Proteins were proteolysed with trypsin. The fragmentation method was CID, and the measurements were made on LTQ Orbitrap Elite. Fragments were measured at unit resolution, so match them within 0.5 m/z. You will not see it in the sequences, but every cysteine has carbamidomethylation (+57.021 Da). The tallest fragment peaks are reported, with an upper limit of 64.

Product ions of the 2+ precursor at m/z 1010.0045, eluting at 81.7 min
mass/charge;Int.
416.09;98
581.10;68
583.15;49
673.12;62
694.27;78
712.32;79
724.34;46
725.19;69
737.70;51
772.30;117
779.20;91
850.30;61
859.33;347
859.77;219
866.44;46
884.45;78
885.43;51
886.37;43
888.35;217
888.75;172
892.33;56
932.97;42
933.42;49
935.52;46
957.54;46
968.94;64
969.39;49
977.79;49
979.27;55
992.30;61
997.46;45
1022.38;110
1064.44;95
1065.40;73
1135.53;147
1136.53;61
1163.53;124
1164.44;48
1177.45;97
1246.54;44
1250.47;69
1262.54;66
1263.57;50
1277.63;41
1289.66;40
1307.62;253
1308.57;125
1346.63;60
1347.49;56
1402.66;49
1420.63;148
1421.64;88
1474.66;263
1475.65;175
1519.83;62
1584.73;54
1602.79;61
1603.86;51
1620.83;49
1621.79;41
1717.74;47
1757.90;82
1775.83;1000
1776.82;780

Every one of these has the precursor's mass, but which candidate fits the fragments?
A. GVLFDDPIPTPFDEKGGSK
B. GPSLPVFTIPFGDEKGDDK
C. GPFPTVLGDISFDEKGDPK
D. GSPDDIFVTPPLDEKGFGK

Final answer: C, GPFPTVLGDISFDEKGDPK. The number of matched b and y ions is 2 for A, 2 for B, 21 for C and 0 for D.

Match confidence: 0.99
Peak annotations: y4+ (416.09), b7-H2O+ (694.27), b7+ (712.32), y16++ (859.33), b9-H2O+ (866.44), b9+ (884.45), b9+ 13C (885.43), b17++ (888.35), y17++ (932.97), y8+ (935.52), b10+ (997.46), y9+ (1022.38), y10+ (1135.53), y10+ 13C (1136.53), y11+ (1250.47), y12-H2O+ (1289.66), y12+ (1307.62), y12+ 13C (1308.57), b13+ (1346.63), b13+ 13C (1347.49), y13-H2O+ (1402.66), y13+ (1420.63), y13+ 13C (1421.64), y14+ (1519.83), y15-H2O+ (1602.79), y15+ (1620.83), y15+ 13C (1621.79), y16+ (1717.74), b17-H2O+ (1757.90), b17+ (1775.83), b17+ 13C (1776.82)